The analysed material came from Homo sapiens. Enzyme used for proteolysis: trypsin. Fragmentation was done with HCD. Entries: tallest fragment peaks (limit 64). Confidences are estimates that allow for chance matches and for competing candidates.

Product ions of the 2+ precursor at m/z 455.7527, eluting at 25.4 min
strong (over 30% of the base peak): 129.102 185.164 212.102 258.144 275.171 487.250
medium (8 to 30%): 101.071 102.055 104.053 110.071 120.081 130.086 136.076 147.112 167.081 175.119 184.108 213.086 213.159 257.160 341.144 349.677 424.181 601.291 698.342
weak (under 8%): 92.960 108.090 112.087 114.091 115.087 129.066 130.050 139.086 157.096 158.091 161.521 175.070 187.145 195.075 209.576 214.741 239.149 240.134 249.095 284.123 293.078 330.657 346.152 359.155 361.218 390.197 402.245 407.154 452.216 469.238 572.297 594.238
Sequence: LVPNPDQK (confidence 0.90)
Calculated mass: 909.4920 Da
Matched intensity: 75%
Observed mass: 909.491 Da
Order taken from the database: L1-V2
Fragment matches:
147.112 → y1
275.171 → y2
390.197 → y3
487.250 → y4
601.291 → y5
698.342 → y6
349.677 → y6++
213.159 → b2
129.102 → y1-H2O
130.086 → y1-NH3
257.160 → y2-H2O
258.144 → y2-NH3
469.238 → y4-H2O
185.164 → a2
184.108 → int(PN-CO)
212.102 → int(PN)
213.086 → int(PD)
341.144 → int(PDQ)
424.181 → int(PNPD)
101.071 → Imm-Q